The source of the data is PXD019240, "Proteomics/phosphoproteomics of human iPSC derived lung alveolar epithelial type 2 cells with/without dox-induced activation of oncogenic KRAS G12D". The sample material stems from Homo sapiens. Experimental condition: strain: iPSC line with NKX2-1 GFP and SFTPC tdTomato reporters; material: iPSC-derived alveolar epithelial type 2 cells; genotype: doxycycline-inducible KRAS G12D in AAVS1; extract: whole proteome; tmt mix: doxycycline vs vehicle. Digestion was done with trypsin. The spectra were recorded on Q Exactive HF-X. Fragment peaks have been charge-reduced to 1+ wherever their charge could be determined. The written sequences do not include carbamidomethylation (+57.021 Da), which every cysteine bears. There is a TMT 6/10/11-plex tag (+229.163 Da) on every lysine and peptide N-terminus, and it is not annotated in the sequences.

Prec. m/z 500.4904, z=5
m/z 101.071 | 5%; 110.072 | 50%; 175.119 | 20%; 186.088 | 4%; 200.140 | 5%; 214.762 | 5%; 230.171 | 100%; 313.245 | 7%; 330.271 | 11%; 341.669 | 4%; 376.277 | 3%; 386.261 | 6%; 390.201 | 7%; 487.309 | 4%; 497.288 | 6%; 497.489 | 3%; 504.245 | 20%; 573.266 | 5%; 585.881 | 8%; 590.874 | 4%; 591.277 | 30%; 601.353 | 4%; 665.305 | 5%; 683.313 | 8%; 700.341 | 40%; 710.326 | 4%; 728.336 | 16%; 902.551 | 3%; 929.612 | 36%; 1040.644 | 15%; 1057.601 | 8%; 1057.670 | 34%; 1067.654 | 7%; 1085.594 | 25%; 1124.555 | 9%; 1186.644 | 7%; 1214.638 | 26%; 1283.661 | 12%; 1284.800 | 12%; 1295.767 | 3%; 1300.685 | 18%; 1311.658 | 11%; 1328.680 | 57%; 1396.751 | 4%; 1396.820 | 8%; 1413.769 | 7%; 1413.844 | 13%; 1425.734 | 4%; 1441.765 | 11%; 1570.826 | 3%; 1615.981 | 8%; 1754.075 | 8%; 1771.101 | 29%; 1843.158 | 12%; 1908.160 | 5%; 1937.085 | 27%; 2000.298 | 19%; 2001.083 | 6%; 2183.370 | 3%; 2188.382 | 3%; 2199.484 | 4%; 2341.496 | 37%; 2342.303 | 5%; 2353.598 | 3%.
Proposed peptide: CNSHKENIQGQLKVR
Confidence: secure, 99%
Runners-up: none in contention
Chemical formula: C98[13C]12H187N30[15N]3O30S | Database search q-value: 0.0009 | From protein: FYVE and coiled-coil domain-containing protein 1 (FYCO1, Q9BQS8) | Species: Homo sapiens | Measured neutral mass: 2497.416 Da | Order not fixed by the main ion series: G10-V14
Marked peaks:
mz,ion
101.071,Q immonium
110.072,H immonium
175.119,y1
186.088,int(QG)
230.171,cleaved tag
390.201,b1
487.309,int(KE)
504.245,b2
573.266,b3-H2O
585.881,y8++
591.277,b3
601.353,int(KEN)
700.341,a4
710.326,b4-H2O
728.336,b4
929.612,y6
1040.644,y7-NH3
1057.601,a5
1057.670,y7
1085.594,b5
1186.644,a6
1214.638,b6
1284.800,y9
1300.685,a7
1311.658,b7-NH3
1328.680,b7
1396.820,y10-NH3
1413.769,a8
1413.844,y10
1441.765,b8
1754.075,y11-NH3
1771.101,y11
1908.160,y12